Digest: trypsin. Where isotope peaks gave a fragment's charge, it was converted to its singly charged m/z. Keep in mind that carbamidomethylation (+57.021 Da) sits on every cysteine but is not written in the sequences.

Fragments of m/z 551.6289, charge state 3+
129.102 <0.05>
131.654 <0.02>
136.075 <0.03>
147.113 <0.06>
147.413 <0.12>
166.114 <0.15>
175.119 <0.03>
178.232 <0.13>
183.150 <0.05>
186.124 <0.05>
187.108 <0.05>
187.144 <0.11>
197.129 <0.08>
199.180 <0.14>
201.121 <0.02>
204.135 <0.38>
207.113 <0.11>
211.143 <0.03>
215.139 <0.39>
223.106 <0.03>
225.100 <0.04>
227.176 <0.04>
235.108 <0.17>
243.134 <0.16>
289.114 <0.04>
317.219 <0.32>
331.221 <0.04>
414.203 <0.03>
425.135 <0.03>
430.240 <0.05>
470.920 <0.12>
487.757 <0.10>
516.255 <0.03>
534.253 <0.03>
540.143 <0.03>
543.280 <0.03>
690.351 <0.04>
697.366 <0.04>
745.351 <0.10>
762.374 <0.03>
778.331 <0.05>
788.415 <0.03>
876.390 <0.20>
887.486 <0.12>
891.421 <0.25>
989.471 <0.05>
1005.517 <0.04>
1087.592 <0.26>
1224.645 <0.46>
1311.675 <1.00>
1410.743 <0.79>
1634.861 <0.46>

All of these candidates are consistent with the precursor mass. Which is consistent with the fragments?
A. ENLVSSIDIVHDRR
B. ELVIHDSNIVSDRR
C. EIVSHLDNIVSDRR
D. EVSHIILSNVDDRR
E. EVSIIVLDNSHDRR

Option: C; peptide: EIVSHLDNIVSDRR. How many b and y ions match? 4 for A, 7 for B, 10 for C, 5 for D and 4 for E.

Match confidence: 0.99
Assignments:
y(1) 175.119
y(2) 331.221
y(2)²⁺ 166.114
y(7)²⁺ 430.240
y(8)²⁺ 487.757
y(9) 1087.592
y(10) 1224.645
y(11) 1311.675
y(12) 1410.743
y(12)³⁺ 470.920
b(2) 243.134
y(4)-NH3 516.255
y(12)-NH3²⁺ 697.366
b(8)-NH3 891.421
a(2) 215.139
internal VS 187.108
internal SH 225.100